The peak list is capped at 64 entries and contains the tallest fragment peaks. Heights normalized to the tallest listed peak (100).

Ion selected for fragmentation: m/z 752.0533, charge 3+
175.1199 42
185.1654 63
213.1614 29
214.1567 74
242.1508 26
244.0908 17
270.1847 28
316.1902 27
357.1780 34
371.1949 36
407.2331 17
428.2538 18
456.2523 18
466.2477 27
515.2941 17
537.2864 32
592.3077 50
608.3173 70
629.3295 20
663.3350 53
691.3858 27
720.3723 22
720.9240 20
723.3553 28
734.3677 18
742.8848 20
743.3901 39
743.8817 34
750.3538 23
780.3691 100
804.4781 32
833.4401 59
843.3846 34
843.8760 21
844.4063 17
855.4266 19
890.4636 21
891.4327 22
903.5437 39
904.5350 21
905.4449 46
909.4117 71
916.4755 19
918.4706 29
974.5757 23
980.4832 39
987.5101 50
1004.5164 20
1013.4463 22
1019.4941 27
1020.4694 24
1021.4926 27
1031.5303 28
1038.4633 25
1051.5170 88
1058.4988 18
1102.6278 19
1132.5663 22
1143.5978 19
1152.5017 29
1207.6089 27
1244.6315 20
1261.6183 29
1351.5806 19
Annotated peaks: 780.3691 = y_7 | 909.4117 = y_8 | 608.3173 = y_5 | 185.1654 = a_2 | 175.1199 = y_1 | 903.5437 = b_9 | 537.2864 = y_4 | 804.4781 = b_8 | 213.1614 = b_2 | 1152.5017 = y_10 | 270.1847 = b_3 | 723.3553 = y_6 | 1031.5303 = b_20-H2O^2+ | 466.2477 = y_3 | 1021.4926 = y_19^2+ | 242.1508 = AVA internal | 1038.4633 = y_9 | 974.5757 = b_10 | 1351.5806 = y_12 | 1102.6278 = b_11
ID: VLGLVNHAVAQNEEGDAAYQR
Assignment confidence: almost certain, 99%
Other possibilities: none
Elemental formula: C96H152N30O33
Calculated monoisotopic mass: 2253.1138 Da
Mass error: +10.8 ppm
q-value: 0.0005
Protein: Enoyl-CoA hydratase domain-containing protein 2, mitochondrial (ECHDC2, Q86YB7)
Position in protein: 203-223
Cleavage: one end was not made by the enzyme
Residues whose order the peaks leave open: V1-L2, L4-A8, Y19-Q20

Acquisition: Origin (species): Homo sapiens. The sample: material: kidney biopsy, formalin-fixed paraffin-embedded; clinical group: focal segmental glomerulosclerosis (children). Digested with trypsin. Fragment spectra were generated by HCD and measured on Q Exactive HF.